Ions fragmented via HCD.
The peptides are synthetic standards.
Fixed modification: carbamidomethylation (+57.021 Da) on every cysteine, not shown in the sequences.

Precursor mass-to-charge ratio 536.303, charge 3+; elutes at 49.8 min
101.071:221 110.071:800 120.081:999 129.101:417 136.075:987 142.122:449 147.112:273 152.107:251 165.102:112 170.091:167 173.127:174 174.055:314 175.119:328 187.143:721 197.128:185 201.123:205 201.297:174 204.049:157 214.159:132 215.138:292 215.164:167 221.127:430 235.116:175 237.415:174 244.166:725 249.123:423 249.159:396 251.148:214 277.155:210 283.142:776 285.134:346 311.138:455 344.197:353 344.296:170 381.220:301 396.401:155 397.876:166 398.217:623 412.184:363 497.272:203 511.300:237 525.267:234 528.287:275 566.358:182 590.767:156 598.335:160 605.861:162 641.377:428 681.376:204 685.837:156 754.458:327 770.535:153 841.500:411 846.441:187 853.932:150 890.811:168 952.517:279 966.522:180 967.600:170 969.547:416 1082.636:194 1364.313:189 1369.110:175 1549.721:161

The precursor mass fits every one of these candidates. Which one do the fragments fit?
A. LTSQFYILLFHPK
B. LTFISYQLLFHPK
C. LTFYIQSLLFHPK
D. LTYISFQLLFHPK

Chosen: C (LTFYIQSLLFHPK).

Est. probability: 99%
What each peak is:
  101.071 imm. Q
  110.071 imm. H
  120.081 imm. F
  129.101 y1-H2O
  136.075 imm. Y
  147.112 y1
  173.127 int SL-CO
  187.143 a2
  197.128 b2-H2O
  201.123 int SL
  215.138 b2
  221.127 int TF-CO
  235.116 int HP
  244.166 y2
  249.123 int TF
  249.159 int YI-CO
  277.155 int YI
  283.142 int FY-CO
  285.134 int FH
  311.138 int FY
  344.197 b3-H2O
  381.220 y3
  398.217 int LFH
  412.184 int TFY
  497.272 a4
  511.300 int LLFH
  525.267 b4
  528.287 y4
  641.377 y5
  754.458 y6
  841.500 y7
  952.517 y8-NH3
  966.522 b8
  969.547 y8
  1082.636 y9